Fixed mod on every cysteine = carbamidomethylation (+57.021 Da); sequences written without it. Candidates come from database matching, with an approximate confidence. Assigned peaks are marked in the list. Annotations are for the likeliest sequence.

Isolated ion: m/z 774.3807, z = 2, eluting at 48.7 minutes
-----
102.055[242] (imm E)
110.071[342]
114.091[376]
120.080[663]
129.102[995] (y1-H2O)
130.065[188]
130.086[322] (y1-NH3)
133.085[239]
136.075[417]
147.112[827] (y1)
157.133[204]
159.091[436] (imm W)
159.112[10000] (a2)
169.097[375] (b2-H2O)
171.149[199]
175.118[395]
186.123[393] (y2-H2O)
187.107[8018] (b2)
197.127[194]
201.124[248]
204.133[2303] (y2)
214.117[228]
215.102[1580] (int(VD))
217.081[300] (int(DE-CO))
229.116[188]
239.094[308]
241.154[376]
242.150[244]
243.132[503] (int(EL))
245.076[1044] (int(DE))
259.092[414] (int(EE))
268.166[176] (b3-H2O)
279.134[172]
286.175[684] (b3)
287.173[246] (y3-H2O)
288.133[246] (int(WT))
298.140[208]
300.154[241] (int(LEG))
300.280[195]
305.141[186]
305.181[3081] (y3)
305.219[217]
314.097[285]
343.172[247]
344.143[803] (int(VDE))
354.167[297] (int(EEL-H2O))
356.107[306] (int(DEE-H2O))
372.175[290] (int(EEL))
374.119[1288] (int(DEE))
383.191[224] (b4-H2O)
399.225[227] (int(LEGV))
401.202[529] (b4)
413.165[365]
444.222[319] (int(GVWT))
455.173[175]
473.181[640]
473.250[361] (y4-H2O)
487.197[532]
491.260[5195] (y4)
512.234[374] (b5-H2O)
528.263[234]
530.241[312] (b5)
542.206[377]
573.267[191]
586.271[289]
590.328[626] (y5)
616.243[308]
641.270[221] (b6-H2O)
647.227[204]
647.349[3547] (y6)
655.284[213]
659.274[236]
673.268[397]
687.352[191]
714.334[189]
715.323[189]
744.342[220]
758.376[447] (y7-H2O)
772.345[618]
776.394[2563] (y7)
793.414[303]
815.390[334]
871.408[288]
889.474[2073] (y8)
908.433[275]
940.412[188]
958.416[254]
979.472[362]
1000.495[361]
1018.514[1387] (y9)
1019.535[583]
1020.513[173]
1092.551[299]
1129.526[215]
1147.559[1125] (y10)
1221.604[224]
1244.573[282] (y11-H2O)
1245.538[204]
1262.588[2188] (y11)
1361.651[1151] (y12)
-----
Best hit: SVVDEELEGVWTGK - 0.99
Modified residues: none
Molecular formula: C68H106N16O25
Mass error: -3.0 ppm
Explained intensity: 79%
Cleavages seen: 12 of 13
Neutral mass: 1546.747 Da

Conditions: Proteins were cut into peptides with trypsin. Instrument of acquisition: Q Exactive HF-X.